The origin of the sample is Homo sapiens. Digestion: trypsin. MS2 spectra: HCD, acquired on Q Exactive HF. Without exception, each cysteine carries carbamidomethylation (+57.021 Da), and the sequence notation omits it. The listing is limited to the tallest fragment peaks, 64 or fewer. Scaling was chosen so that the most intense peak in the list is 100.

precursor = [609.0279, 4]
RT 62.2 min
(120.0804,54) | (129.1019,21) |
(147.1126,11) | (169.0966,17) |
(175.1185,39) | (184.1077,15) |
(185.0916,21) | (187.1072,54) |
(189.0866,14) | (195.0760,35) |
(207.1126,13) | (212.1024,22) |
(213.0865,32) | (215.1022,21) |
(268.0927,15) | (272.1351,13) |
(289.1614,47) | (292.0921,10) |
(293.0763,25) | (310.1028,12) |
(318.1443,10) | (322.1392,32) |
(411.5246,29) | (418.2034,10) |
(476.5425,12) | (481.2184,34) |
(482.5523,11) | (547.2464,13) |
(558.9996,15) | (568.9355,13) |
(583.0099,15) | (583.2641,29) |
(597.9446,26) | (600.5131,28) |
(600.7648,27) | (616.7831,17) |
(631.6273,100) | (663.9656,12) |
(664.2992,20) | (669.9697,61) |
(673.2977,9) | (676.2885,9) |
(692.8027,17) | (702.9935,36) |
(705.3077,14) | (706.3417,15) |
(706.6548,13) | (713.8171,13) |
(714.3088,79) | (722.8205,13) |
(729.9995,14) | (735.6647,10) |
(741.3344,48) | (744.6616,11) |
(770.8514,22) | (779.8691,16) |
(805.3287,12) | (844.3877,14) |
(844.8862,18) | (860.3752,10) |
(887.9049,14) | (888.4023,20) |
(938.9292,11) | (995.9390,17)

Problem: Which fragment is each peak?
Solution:
| m/z | ion |
|---|---|
| 120.0804 | immonium F |
| 175.1185 | y1 |
| 184.1077 | a2 |
| 185.0916 | int PD-CO |
| 187.1072 | int DV-CO |
| 189.0866 | int TS |
| 195.0760 | b2-NH3 |
| 212.1024 | b2 |
| 213.0865 | int PD |
| 215.1022 | int DV |
| 272.1351 | y2-NH3 |
| 289.1614 | y2 |
| 310.1028 | b3-NH3 |
| 411.5246 | y9^3 |
| 418.2034 | y3 |
| 481.2184 | y7^2 |
| 547.2464 | y4 |
| 568.9355 | y13^3 |
| 597.9446 | y14^3 |
| 616.7831 | y9^2 |
| 631.6273 | y15^3 |
| 669.9697 | y16^3 |
| 676.2885 | y5 |
| 702.9935 | y17^3 |
| 713.8171 | y11-H2O^2 |
| 714.3088 | y11-NH3^2 |
| 722.8205 | y11^2 |
| 741.3344 | y18^3 |
| 770.8514 | y12-NH3^2 |
| 805.3287 | y6 |
| 844.3877 | y13-NH3^2 |
| 844.8862 | y13-NH3^2 isotope |
| 887.9049 | y14-NH3^2 |
| 888.4023 | y14-NH3^2 isotope |
| 995.9390 | y16-NH3^2 |

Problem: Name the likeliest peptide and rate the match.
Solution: NPDVDTSFLPDRDREEEENR, secure, 99%

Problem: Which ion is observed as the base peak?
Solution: m/z 631.6273 is assigned as y15^3, that is, the last 15 residues (TSFLPDRDREEEENR), charge 3+.

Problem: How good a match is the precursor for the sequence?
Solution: theoretical_mz=609.0283; error=-0.6 ppm.

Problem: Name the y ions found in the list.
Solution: y1, y2, y3, y4, y5, y6, y7, y9, y11, y13, y14, y15, y16, y17 and y18.

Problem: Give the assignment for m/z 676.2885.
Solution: mz=676.2885; ion=y5; description=the last 5 residues (EEENR), charge 1+